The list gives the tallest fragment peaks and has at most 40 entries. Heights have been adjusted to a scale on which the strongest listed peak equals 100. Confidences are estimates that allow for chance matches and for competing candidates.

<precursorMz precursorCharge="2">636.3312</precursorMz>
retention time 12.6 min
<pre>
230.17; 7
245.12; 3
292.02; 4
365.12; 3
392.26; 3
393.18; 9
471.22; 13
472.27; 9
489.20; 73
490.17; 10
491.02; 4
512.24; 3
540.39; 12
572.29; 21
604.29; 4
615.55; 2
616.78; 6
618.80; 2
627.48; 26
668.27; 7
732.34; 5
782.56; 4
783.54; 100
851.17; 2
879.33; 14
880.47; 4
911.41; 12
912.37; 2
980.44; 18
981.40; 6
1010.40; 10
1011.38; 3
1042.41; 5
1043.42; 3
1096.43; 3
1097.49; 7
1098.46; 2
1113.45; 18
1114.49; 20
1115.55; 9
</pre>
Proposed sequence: (tmt)-YFQDQVSR
Estimated confidence: 99%
Modifications: a TMT 6/10/11-plex tag on the N-terminus
Monoisotopic mass: 1270.6509 Da
Error: -2.4 ppm
Matched intensity: 68%
Cleavages seen: 7 of 7
Protein: Apolipoprotein L2 (APOL2, Q9BQE5)
Position in protein: 15-22
Organism: Homo sapiens
Precursor neutral mass: 1270.648 Da
Explained peaks:
365.12	a1
393.18	b1
471.22	y4-H2O
489.20	y4
490.17	y4 M+1
512.24	a2
540.39	b2
604.29	y5
627.48	precursor-H2O^2+
668.27	b3
732.34	y6
783.54	b4
879.33	y7
880.47	y7 M+1
911.41	b5
912.37	b5 M+1
1010.40	b6
1011.38	b6 M+1
1097.49	b7
1098.46	b7 M+1

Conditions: Taxonomy: Homo sapiens. Biotin-labelled nuclear lysates enriched on streptavidin beads, on-bead LysC/trypsin digestion, TMT labelling, pooling, basic reversed-phase fractionation into 24 fractions; nanoLC on Accucore C18, Orbitrap Fusion with SPS-MS3 TMT quantification. Recorded for this sample: material: nuclear lysate; extract: streptavidin enrichment of biotin-tagged chromatin proteins. Proteolytic enzyme: trypsin. The fragmentation method was CID, and the measurements were made on LTQ Orbitrap. Fragment m/z values are accurate only to about 0.5.